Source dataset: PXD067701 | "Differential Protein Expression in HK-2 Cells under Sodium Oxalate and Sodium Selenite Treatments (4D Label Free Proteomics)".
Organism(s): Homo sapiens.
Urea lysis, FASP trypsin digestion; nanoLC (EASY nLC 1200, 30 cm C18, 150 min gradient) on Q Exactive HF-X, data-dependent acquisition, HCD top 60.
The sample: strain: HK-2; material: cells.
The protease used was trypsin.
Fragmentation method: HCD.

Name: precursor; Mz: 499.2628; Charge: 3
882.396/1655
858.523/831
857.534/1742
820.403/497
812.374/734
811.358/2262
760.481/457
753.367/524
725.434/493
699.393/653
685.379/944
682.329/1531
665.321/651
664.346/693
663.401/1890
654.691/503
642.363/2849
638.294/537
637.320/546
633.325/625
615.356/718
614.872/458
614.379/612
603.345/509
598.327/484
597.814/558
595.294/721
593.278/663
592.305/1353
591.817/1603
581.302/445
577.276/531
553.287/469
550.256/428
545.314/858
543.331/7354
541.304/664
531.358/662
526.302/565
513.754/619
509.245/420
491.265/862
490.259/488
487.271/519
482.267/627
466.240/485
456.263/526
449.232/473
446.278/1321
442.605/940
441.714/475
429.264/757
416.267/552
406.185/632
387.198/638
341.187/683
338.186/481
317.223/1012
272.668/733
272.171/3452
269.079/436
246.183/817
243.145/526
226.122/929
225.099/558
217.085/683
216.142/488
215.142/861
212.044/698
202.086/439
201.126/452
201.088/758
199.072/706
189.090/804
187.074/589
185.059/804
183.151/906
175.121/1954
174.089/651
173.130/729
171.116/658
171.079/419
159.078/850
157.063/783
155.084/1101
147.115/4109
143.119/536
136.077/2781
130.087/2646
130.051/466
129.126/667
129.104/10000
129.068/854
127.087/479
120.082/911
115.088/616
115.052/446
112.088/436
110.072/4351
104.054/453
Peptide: IGHTDSAEAAPGTIR
Estimated confidence: 99%
Not ruled out: none close
Calculated mass: 1494.7427 Da
Share of listed intensity explained: 28%
Bonds covered: 7 of 14
Protein: Nucleoside diphosphate kinase, mitochondrial (NME4, O00746)
Neutral mass: 1494.767 Da
Labelled peaks: {"110.07": "Imm-H", "112.09": "Imm-R-NH3", "143.12": "a2+", "171.12": "b2+", "175.12": "y1+", "226.12": "internal APG", "272.17": "y5++", "406.19": "b8++", "441.71": "b9++", "446.28": "y4+", "526.30": "y5-NH3+", "543.33": "y5+", "593.28": "b6-H2O+", "614.38": "y6+", "682.33": "b7+", "811.36": "b8+", "882.40": "b9+"}